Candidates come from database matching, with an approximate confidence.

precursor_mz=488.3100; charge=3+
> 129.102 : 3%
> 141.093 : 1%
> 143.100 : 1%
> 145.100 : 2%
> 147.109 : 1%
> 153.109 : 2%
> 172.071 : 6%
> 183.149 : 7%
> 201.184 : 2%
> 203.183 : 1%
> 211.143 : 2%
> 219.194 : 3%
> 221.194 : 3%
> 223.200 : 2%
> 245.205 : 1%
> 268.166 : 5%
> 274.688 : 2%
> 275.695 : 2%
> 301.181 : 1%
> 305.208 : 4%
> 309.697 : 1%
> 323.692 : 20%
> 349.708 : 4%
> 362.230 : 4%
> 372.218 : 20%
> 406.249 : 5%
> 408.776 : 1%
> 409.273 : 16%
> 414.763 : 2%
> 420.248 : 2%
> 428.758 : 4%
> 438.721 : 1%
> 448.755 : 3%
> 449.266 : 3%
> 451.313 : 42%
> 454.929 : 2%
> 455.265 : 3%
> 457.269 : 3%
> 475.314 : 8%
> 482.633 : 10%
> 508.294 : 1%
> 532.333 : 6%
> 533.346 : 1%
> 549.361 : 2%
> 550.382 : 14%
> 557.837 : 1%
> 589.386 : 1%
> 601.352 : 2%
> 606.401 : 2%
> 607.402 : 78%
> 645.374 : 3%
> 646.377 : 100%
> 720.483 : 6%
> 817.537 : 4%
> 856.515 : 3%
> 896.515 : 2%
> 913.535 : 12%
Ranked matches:
#1 (itraq8)-GIGNPLGVK(itraq8) [99%]
Chemical formula: C52[13C]14H115N17[15N]2O17
Calculated monoisotopic mass: 1461.9129 Da
Mass error: -3.2 ppm
Intensity explained: 73%
Bond coverage: 8 of 8
Species: Phaeodactylum tricornutum
Order not shown by the fragments: none
Explained peaks:
b4: 646.377
y3: 607.402
y1: 451.313
y5++: 409.273
y2: 550.382
b7: 913.535
p-NH3+++: 482.633
b2: 475.314
int(PL-CO): 183.149
int(GN): 172.071
y4: 720.483
b3: 532.333
whole tag: 305.208
b1: 362.230
y5: 817.537
b6: 856.515
int(PL): 211.143
y2++: 275.695
b7-NH3: 896.515

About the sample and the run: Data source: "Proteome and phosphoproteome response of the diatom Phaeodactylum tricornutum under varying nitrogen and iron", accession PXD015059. Sample species: Phaeodactylum tricornutum. Experimental condition: material: cells. Proteins were cut into peptides with trypsin. The experiment used LTQ Orbitrap Velos as its mass spectrometer.